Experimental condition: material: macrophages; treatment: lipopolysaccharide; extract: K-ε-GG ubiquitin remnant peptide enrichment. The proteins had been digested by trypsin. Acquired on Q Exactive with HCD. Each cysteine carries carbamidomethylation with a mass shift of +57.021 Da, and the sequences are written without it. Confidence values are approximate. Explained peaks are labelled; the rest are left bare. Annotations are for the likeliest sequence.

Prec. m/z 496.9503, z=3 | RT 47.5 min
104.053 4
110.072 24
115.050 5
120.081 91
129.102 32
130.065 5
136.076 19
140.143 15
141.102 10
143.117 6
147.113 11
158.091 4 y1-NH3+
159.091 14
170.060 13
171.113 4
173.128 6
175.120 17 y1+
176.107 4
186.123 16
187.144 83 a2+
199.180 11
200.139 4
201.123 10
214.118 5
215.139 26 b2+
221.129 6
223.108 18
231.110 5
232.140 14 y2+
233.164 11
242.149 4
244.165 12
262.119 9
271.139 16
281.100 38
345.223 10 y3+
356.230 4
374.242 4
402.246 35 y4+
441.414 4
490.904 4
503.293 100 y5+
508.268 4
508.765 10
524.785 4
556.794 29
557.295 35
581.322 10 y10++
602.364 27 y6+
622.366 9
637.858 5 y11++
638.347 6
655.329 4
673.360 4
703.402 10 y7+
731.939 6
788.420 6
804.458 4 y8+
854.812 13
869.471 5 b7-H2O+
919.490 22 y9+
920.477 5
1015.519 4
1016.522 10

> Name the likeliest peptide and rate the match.
TLLK[+114.0429]DTTVTGLGR
Match confidence: very strong, 99%
Lower-ranked matches: none

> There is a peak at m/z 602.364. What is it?
It is y6+ at m/z 602.364: the last 6 residues (VTGLGR), charge 1+.

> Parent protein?
Trifunctional enzyme subunit alpha, mitochondrial (Hadha, Q8BMS1), residues 387 to 399.